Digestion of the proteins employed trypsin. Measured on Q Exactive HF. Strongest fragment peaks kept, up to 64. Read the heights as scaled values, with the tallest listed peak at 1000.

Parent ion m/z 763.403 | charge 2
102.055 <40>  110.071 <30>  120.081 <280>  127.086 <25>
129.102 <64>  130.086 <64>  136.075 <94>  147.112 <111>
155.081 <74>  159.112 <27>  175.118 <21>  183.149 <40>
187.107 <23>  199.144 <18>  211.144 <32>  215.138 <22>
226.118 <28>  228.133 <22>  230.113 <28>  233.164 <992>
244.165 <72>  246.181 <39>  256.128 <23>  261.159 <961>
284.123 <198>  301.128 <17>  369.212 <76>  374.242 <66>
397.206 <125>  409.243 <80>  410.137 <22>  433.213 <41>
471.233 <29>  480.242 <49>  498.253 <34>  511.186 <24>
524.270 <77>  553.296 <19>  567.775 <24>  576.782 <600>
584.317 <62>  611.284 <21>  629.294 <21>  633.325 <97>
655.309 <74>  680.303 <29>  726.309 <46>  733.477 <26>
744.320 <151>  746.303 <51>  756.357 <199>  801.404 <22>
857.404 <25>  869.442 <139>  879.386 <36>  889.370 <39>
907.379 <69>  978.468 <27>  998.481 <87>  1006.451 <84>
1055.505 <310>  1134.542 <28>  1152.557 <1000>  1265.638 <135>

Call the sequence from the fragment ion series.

At charge 2+, a precursor m/z of 763.403 gives a neutral mass of 1524.791 Da.

The y series goes from the C-terminus, and its starting value is water plus a proton (19.018):
y1 147.112: +128.094 = K
y2 246.181: +99.069 = V
y3 409.243: +163.062 = Y
y4 524.270: +115.027 = D
y5 655.309: +131.039 = M
y6 756.357: +101.048 = T
y7 869.442: +113.085 = L/I
y8 998.481: +129.039 = E
y9 1055.505: +57.024 = G
y10 1152.557: +97.052 = P
y11 1265.638: +113.081 = L/I
MH+ - last y ion: 260.16 = possibly F + L/I

b series, N-terminal residue first, counted from a proton (1.007):
b2 261.159: +260.152 = possibly F + L/I
b3 374.242: +113.083 = L/I

The steps fix [260.152 Da]LPGELTMDYVK, where a mass stands for residues that they leave open. L is written for L/I.

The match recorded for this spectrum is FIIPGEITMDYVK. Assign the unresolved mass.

Gap 260.152 -> FI (260.152)
Whole peptide: calculated 1524.790 Da, measured 1524.791.

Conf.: firm
Peak annotations:
ion	m/z
imm. E	102.06
imm. F	120.08
int(PG-CO)	127.09
y1-H2O	129.10
y1-NH3	130.09
imm. Y	136.08
y1	147.11
int(PG)	155.08
int(IP-CO)	183.15
int(IP)	211.14
int(IT)	215.14
a2	233.16
y2	246.18
b2	261.16
int(PGE)	284.12
b3	374.24
int(IPGE)	397.21
y3	409.24
int(MDY)	410.14
int(PGEIT)	498.25
int(TMDY)	511.19
y4	524.27
y10-H2O++	567.78
y10++	576.78
int(PGEITM)	629.29
y11++	633.33
y5	655.31
y6	756.36
y7	869.44
y8	998.48
y9	1055.51
y10-H2O	1134.54
y10	1152.56
y11	1265.64